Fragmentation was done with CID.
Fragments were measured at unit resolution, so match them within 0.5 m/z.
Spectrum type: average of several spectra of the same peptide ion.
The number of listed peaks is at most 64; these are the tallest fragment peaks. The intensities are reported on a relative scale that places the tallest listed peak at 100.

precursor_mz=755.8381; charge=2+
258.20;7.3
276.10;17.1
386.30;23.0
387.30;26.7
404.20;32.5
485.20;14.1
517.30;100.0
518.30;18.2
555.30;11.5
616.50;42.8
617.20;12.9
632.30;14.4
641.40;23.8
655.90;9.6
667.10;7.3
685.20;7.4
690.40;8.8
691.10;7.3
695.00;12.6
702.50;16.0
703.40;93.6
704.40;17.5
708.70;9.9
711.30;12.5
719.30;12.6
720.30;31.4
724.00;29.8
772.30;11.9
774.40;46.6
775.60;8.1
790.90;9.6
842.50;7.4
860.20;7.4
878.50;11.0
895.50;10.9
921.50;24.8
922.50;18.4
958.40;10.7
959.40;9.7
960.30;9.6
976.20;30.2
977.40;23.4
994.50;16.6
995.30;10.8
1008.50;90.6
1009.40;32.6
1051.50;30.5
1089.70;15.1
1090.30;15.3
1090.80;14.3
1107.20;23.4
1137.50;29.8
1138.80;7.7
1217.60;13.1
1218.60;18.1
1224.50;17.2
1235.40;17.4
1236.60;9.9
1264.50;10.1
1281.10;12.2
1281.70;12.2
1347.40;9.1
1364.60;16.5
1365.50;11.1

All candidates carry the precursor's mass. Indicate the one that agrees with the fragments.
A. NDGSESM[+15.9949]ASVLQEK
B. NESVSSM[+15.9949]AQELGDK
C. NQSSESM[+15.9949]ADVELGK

A; NDGSESM[+15.9949]ASVLQEK.

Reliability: 99%
Annotated peaks:
276.10  y2
404.20  y3
517.30  y4
616.50  y5
703.40  y6
774.40  y7
921.50  y8
1008.50  y9
1137.50  y10
1224.50  y11
1281.70  y12
641.40  y12^2+
994.50  b10
1235.40  b12
1364.60  b13
258.20  y2-H2O
1264.50  y12-NH3
485.20  b5-H2O
719.30  b7-H2O
518.30  y4 isotope
704.40  y6 isotope
775.60  y7 isotope
922.50  y8 isotope
1009.40  y9 isotope
1236.60  b12 isotope
1365.50  b13 isotope